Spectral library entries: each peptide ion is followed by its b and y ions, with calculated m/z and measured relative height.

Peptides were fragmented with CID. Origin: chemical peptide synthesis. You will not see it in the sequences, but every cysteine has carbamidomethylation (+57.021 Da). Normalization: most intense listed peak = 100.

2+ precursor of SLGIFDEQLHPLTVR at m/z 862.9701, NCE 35
258.145; 2 "b3"
274.187; 1 "y2"
371.229; 2 "b4"
375.235; 5 "y3"
418.261; 1 "y7++"
482.290; 1 "y8++"
488.319; 3 "y4"
518.297; 1 "b5"
546.812; 2 "y9++"
570.788; 1 "b10++"
585.372; 100 "y5"
604.325; 3 "y10++"
619.314; 1 "b11++"
633.324; 3 "b6"
675.856; 1 "b12++"
677.859; 15 "y11++"
722.431; 50 "y6"
726.380; 1 "b13++"
734.401; 5 "y12++"
762.912; 25 "y13++"
775.914; 1 "b14++"
819.454; 3 "y14++"
835.515; 16 "y7"
890.425; 4 "b8"
963.573; 12 "y8"
1003.509; 9 "b9"
1092.616; 16 "y9"
1140.568; 66 "b10"
1207.643; 15 "y10"
1237.621; 1 "b11"
1350.705; 8 "b12"
1354.711; 18 "y11"
1451.753; 2 "b13"
1467.795; 1 "y12"
1524.817; 1 "y13"
1550.821; 6 "b14"

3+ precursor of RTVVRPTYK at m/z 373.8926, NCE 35
147.113; 11 "y1"
228.650; 1 "b4++"
254.642; 2 "y4++"
258.156; 1 "b2"
306.701; 22 "b5++"
310.176; 3 "y2"
332.692; 1 "y5++"
355.227; 4 "b6++"
357.224; 7 "b3"
382.227; 1 "y6++"
405.751; 31 "b7++"
411.224; 1 "y3"
431.761; 1 "y7++"
456.293; 7 "b4"
482.285; 4 "y8++"
487.283; 100 "b8++"
508.277; 9 "y4"
612.394; 1 "b5"
664.378; 1 "y5"
763.446; 1 "y6"
810.494; 1 "b7"
862.515; 1 "y7"
963.562; 1 "y8"

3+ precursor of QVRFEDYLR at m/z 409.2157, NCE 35
144.605; 1 "y2++"
175.119; 24 "y1"
192.621; 1 "b3++"
226.137; 29 "y3++"
228.134; 8 "b2"
266.156; 5 "b4++"
283.650; 27 "y4++"
288.203; 89 "y2"
330.677; 14 "b5++"
348.172; 8 "y5++"
384.235; 5 "b3"
388.190; 20 "b6++"
421.706; 2 "y6++"
451.266; 95 "y3"
499.756; 67 "y7++"
526.264; 4 "b8++"
531.304; 5 "b4"
549.291; 29 "y8++"
566.293; 100 "y4"
660.346; 6 "b5"
695.336; 4 "y5"
775.373; 1 "b6"
842.404; 1 "y6"

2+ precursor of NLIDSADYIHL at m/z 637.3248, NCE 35
228.134; 23 "b2"
269.161; 7 "y2"
341.218; 47 "b3"
366.190; 1 "y6++"
382.245; 4 "y3"
409.706; 1 "y7++"
456.245; 7 "b4"
467.219; 1 "y8++"
523.761; 7 "y9++"
543.277; 5 "b5"
545.308; 11 "y4"
571.777; 15 "b10++"
614.314; 10 "b6"
660.335; 18 "y5"
729.341; 8 "b7"
731.372; 11 "y6"
818.404; 18 "y7"
892.405; 3 "b8"
933.431; 100 "y8"
1005.489; 7 "b9"
1046.515; 64 "y9"
1142.548; 1 "b10"

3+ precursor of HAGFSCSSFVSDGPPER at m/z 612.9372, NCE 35
175.119; 1 "y1"
201.111; 1 "y3++"
207.100; 1 "b4++"
209.103; 1 "b2"
249.637; 12 "y4++"
278.148; 1 "y5++"
304.162; 1 "y2"
330.632; 1 "b6++"
374.148; 1 "b7++"
379.177; 4 "y7++"
401.214; 5 "y3"
413.193; 2 "b4"
417.664; 1 "b8++"
428.712; 6 "y8++"
491.198; 15 "b9++"
498.267; 62 "y4"
500.225; 2 "b5"
502.246; 4 "y9++"
540.732; 81 "b10++"
545.762; 2 "y10++"
555.289; 31 "y5"
584.248; 27 "b11++"
589.278; 1 "y11++"
641.761; 18 "b12++"
660.256; 2 "b6"
670.272; 100 "b13++"
670.315; 100 "y6"
718.799; 3 "b14++"
747.288; 3 "b7"
757.348; 42 "y7"
767.325; 1 "b15++"
786.343; 1 "y14++"
831.846; 6 "b16++"
834.320; 6 "b8"
850.373; 1 "y16++"
856.416; 12 "y8"
981.388; 12 "b9"
1003.484; 3 "y9"
1080.457; 3 "b10"
1167.489; 1 "b11"
1177.548; 1 "y11"
1282.516; 1 "b12"
1339.537; 7 "b13"

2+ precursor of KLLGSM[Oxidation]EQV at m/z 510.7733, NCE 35
242.186; 9 "b2"
246.145; 4 "y2"
250.166; 1 "b5++"
323.683; 1 "b6++"
355.270; 31 "b3"
375.187; 3 "y3"
388.205; 7 "b7++"
412.292; 7 "b4"
452.234; 100 "b8++"
499.324; 13 "b5"
522.223; 5 "y4"
609.255; 3 "y5"
646.359; 9 "b6"
666.276; 22 "y6"
775.402; 20 "b7"
779.360; 13 "y7"
892.444; 1 "y8"
903.460; 25 "b8"

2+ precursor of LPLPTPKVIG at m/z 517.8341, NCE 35
189.123; 5 "y2"
211.144; 30 "b2"
257.173; 1 "y5++"
288.192; 1 "y3"
307.697; 1 "y6++"
324.228; 32 "b3"
356.224; 12 "y7++"
374.242; 1 "b7++"
412.766; 23 "y8++"
416.287; 1 "y4"
421.281; 2 "b4"
423.776; 12 "b8++"
461.292; 21 "y9++"
480.318; 39 "b9++"
513.340; 1 "y5"
522.329; 4 "b5"
614.387; 4 "y6"
619.381; 1 "b6"
711.440; 100 "y7"
747.476; 10 "b7"
824.524; 19 "y8"
846.545; 14 "b8"
921.577; 2 "y9"
959.629; 1 "b9"

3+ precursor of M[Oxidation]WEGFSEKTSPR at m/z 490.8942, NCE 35
175.119; 5 "y1"
180.106; 1 "y3++"
230.629; 1 "y4++"
272.172; 3 "y2"
294.677; 6 "y5++"
334.122; 19 "b2"
359.198; 23 "y6++"
359.204; 23 "y3"
402.714; 13 "y7++"
460.251; 20 "y4"
463.165; 63 "b3"
476.248; 11 "y8++"
504.759; 72 "y9++"
506.216; 2 "b8++"
556.740; 3 "b9++"
569.280; 100 "y10++"
588.346; 16 "y5"
600.255; 1 "b10++"
662.320; 47 "y11++"
667.254; 12 "b5"
717.389; 1 "y6"
754.286; 4 "b6"
804.421; 1 "y7"
883.329; 2 "b7"
1008.511; 1 "y9"
1011.424; 1 "b8"

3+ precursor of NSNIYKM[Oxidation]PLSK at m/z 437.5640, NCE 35
147.113; 4 "y1"
174.118; 9 "y3++"
202.082; 24 "b2"
222.644; 11 "y4++"
234.145; 9 "y2"
296.162; 19 "y5++"
316.125; 7 "b3"
347.229; 3 "y3"
360.687; 53 "b6++"
429.209; 58 "b4"
441.741; 47 "y7++"
444.282; 78 "y4"
482.731; 1 "b8++"
539.273; 3 "b9++"
555.305; 100 "y9++"
582.790; 4 "b10++"
591.317; 28 "y5"
592.273; 13 "b5"
598.821; 94 "y10++"
719.412; 94 "y6"
720.367; 11 "b6"
867.403; 1 "b7"
882.475; 2 "y7"

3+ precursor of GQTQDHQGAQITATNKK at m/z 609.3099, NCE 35
186.087; 3 "b2"
195.129; 1 "y3++"
275.208; 1 "y2"
281.171; 1 "y5++"
287.135; 3 "b3"
331.695; 3 "y6++"
334.143; 1 "b6++"
388.237; 8 "y7++"
389.251; 4 "y3"
398.173; 2 "b7++"
415.194; 2 "b4"
426.683; 1 "b8++"
452.267; 2 "y8++"
462.202; 4 "b9++"
487.785; 3 "y9++"
490.298; 10 "y4"
516.296; 7 "y10++"
526.231; 15 "b10++"
530.221; 3 "b5"
561.336; 19 "y5"
580.325; 5 "y11++"
582.773; 12 "b11++"
633.297; 6 "b12++"
662.383; 47 "y6"
667.279; 3 "b6"
668.816; 2 "b13++"
706.368; 19 "y13++"
719.339; 1 "b14++"
770.397; 38 "y14++"
775.467; 22 "y7"
776.361; 11 "b15++"
795.338; 3 "b7"
820.921; 100 "y15++"
840.408; 2 "b16++"
852.359; 2 "b8"
903.526; 6 "y8"
923.397; 6 "b9"
974.563; 1 "y9"
1031.584; 1 "y10"
1051.455; 5 "b10"
1159.643; 1 "y11"
1164.539; 2 "b11"
1265.587; 1 "b12"
1296.702; 1 "y12"
1336.624; 1 "b13"
1551.715; 1 "b15"

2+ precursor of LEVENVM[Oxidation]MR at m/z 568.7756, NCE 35
175.119; 2 "y1"
243.134; 42 "b2"
306.159; 9 "y2"
333.657; 1 "y5++"
342.202; 11 "b3"
398.178; 1 "y6++"
447.712; 39 "y7++"
453.195; 39 "y3"
471.245; 10 "b4"
512.234; 8 "y8++"
552.263; 21 "y4"
585.288; 4 "b5"
666.306; 40 "y5"
684.356; 11 "b6"
795.349; 55 "y6"
831.392; 5 "b7"
894.417; 100 "y7"
962.432; 4 "b8"
1023.460; 3 "y8"